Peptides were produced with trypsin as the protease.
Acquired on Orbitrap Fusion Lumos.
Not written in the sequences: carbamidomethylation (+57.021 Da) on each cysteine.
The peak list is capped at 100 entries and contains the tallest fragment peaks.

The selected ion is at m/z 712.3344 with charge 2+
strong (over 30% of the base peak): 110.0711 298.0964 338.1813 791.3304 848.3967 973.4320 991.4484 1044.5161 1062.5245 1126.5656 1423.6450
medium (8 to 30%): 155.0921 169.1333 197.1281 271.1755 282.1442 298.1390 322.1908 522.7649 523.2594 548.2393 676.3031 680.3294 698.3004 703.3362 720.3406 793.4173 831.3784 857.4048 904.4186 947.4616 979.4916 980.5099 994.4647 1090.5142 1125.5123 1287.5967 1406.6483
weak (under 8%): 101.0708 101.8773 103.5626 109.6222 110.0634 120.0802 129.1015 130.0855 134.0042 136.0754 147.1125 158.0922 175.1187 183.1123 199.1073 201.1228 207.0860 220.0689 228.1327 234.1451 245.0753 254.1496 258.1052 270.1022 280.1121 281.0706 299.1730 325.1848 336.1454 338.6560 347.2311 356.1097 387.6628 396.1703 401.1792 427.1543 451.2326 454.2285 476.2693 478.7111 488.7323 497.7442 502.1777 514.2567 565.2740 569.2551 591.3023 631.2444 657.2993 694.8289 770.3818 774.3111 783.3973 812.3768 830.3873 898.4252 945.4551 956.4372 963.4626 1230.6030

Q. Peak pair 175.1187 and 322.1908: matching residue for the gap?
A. The match is phenylalanine (F): gap 147.0721, residue mass 147.0684.

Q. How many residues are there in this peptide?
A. 10 residues long.

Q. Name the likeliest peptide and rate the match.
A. HCFWLTQEFR, probability 99%

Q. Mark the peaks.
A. {"101.0708": "imm Q", "110.0711": "imm H", "120.0802": "imm F", "158.0922": "y(1)-NH3", "175.1187": "y(1)", "270.1022": "a(2)", "298.0964": "b(2)", "322.1908": "y(2)", "427.1543": "b(3)-H2O", "451.2326": "y(3)", "478.7111": "b(7)-NH3++", "631.2444": "b(4)", "680.3294": "y(5)", "793.4173": "y(6)", "973.4320": "b(7)", "979.4916": "y(7)", "1126.5656": "y(8)"}

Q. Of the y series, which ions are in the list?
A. y1, y2, y3, y5, y6, y7 and y8.

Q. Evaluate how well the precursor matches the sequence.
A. From the calculated m/z, 712.3324, an error of +2.8 ppm follows.